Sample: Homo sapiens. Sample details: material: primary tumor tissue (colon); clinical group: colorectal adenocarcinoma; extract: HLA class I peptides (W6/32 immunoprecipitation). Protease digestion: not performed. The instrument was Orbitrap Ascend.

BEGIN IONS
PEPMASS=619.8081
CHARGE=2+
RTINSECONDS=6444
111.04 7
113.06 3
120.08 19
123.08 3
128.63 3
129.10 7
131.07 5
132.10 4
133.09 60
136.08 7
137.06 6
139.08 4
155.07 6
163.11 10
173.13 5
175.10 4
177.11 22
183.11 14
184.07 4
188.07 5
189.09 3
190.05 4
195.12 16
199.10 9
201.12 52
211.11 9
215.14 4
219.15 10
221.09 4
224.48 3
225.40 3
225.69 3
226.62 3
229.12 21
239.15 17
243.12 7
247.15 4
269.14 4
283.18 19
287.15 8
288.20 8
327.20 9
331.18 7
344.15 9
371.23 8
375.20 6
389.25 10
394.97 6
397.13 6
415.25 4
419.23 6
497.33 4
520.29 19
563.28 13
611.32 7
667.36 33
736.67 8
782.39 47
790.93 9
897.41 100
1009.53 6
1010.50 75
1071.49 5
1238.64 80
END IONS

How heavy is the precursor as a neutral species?
M = (m/z − 1.00728) × 2 = 1237.602 Da.

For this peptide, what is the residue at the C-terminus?
Leucine or isoleucine [L/I].

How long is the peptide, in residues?
The peptide is 10 residues long.

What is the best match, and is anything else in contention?
EVIDDFMTRL - firm

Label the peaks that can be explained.
F immonium: 120.08
y1: 132.10
a2: 201.12
b2-H2O: 211.11
b2: 229.12
y2: 288.20
int. IDD: 344.15
y3: 389.25
y4: 520.29
y5: 667.36
y6: 782.39
y7: 897.41
y8: 1010.50

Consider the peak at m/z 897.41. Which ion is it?
You are looking at y7 at m/z 897.41, which corresponds to the last 7 residues (DDFMTRL), charge 1+.

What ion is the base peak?
The peak at m/z 897.41 comes from y7, that is, the last 7 residues (DDFMTRL), charge 1+.